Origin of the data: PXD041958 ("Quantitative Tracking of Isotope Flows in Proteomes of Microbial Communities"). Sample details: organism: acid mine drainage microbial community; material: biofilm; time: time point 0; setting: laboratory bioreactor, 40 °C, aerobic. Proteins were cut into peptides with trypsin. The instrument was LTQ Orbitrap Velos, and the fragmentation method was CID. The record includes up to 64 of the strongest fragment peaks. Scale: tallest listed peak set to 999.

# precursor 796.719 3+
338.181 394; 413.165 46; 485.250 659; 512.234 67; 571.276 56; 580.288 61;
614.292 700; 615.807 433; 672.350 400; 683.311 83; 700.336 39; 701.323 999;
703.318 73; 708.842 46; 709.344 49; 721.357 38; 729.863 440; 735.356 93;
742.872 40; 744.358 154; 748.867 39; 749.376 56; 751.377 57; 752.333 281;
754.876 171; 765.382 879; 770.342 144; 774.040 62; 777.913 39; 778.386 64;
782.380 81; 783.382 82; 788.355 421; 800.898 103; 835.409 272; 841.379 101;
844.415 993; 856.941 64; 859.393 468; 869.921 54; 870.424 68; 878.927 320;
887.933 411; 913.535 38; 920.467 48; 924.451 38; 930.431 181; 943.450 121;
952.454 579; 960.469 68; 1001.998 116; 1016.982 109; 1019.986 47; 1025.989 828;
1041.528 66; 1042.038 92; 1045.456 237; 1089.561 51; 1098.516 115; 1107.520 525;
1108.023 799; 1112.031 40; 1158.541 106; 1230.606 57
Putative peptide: AGYRPGEEVSLALDAASSEFYR
Probability: 99%
Calculated mass: 2387.1394 Da
Matched intensity: 84%
Bond coverage: 11 of 21
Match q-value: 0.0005
Neutral mass: 2387.135 Da
Marked peaks:
y5 701.323
b17²⁺ 844.415
b15²⁺ 765.382
b20²⁺ 1025.989
b21²⁺ isotope 1108.023
y4 614.292
y3 485.250
b19²⁺ 952.454
b21²⁺ 1107.520
y7 859.393
b14²⁺ 729.863
b12²⁺ 615.807
y6 788.355
b18²⁺ 887.933
b13²⁺ 672.350
y2 338.181
b18-H2O²⁺ 878.927
b17-H2O²⁺ 835.409
y9 1045.456
y8 930.431
y6-H2O 770.342
b19-H2O²⁺ 943.450
b21-H2O²⁺ 1098.516
b20-H2O²⁺ 1016.982
y10 1158.541
b16²⁺ 800.898
y7-H2O 841.379
y5-H2O 683.311
internal-PGEEV 512.234
b11²⁺ 580.288
b12 1230.606
internal-PGEE 413.165
b14-NH3²⁺ 721.357